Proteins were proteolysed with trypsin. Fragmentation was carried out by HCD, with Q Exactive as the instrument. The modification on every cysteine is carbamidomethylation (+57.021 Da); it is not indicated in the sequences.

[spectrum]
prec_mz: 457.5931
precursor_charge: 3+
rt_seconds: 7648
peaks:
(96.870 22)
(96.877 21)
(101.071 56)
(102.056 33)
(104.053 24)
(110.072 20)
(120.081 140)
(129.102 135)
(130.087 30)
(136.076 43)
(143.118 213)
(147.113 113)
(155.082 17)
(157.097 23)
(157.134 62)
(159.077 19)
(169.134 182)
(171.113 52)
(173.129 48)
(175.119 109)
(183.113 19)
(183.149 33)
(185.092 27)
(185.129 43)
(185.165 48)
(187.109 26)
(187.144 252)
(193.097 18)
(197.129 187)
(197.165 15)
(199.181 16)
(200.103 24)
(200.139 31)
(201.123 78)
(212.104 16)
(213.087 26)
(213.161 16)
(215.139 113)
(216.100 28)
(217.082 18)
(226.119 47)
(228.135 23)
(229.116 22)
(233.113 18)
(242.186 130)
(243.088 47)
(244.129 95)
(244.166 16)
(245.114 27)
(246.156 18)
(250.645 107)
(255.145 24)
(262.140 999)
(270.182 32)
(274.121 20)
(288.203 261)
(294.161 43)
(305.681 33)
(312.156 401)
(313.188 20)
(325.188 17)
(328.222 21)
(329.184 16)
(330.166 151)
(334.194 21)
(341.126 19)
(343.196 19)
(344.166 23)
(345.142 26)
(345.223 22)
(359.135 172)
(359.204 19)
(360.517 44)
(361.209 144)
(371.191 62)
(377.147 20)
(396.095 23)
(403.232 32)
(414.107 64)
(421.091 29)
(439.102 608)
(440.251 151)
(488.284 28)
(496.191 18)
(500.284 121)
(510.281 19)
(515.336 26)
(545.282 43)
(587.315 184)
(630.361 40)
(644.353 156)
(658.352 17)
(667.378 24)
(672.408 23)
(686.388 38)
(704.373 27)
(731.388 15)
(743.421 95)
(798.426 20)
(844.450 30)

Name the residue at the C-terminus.
R, that is, arginine.

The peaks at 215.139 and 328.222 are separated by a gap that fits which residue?
A gap of 113.083 fits leucine or isoleucine (L/I), residue mass 113.084.

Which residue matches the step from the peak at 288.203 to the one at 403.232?
The residue mass of aspartate (D) is 115.027, which matches the gap of 115.029.

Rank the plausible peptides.
TILAQTGVSPDIR
Assignment confidence: firm, 99%
Next best: -

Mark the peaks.
Q immonium = 101.071; y1 = 175.119; a2 = 187.144; b2-H2O = 197.129; b2 = 215.139; int GVS-H2O = 226.119; int GVS = 244.129; y4++ = 250.645; y2 = 288.203; y5++ = 294.161; int LAQ = 313.188; b3 = 328.222; y3 = 403.232; y4 = 500.284; y5 = 587.315; b7-H2O = 667.378; y6 = 686.388; y8 = 844.450

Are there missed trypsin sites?
No site was missed.

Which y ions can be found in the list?
y1, y2, y3, y4, y5, y6 and y8.